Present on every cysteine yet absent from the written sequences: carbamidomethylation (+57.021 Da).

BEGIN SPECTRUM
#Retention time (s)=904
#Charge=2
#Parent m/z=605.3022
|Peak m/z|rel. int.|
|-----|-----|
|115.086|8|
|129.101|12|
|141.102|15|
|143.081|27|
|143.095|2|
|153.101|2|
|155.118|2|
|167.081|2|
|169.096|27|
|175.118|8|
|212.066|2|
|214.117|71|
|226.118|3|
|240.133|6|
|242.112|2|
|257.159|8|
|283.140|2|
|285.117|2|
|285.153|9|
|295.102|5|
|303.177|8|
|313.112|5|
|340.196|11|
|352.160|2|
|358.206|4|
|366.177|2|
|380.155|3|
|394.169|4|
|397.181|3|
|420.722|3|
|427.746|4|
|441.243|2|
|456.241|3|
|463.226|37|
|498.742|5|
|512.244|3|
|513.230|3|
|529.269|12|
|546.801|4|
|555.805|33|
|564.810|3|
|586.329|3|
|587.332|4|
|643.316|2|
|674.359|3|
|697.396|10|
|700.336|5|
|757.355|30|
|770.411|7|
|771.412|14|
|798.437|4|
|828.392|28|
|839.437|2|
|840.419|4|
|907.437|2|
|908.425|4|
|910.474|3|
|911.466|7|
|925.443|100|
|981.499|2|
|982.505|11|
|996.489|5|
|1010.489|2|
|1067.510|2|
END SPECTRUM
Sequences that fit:
#1 AAAAPAGGNPEQR: fairly high
Chemical formula: C49H80N18O18
Calculated mass: 1208.5898 Da
Error: +0.0 ppm
Backbone bonds with an ion: 10 of 12
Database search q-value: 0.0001
Measured neutral mass: 1208.590 Da
Annotation: 175.118 (y1); 303.177 (y2); 529.269 (y4); 643.316 (y5); 700.336 (y6); 757.355 (y7); 828.392 (y8); 925.443 (y9); 463.226 (y9 2+); 996.489 (y10); 498.742 (y10 2+); 1067.510 (y11); 143.081 (b2); 214.117 (b3); 285.153 (b4); 512.244 (y4-NH3); 908.425 (y9-NH3); 115.086 (a2); 257.159 (a4); 141.102 (internal-AP-CO); 169.096 (internal-AP); 226.118 (internal-PAG); 240.133 (internal-AAP); 283.140 (internal-PAGG); 397.181 (internal-PAGGN)

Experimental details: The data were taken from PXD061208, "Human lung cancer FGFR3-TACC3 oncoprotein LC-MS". Taxonomy: Homo sapiens. Digestion enzyme: trypsin. The instrument was Orbitrap Exploris 480, and the fragmentation method was HCD.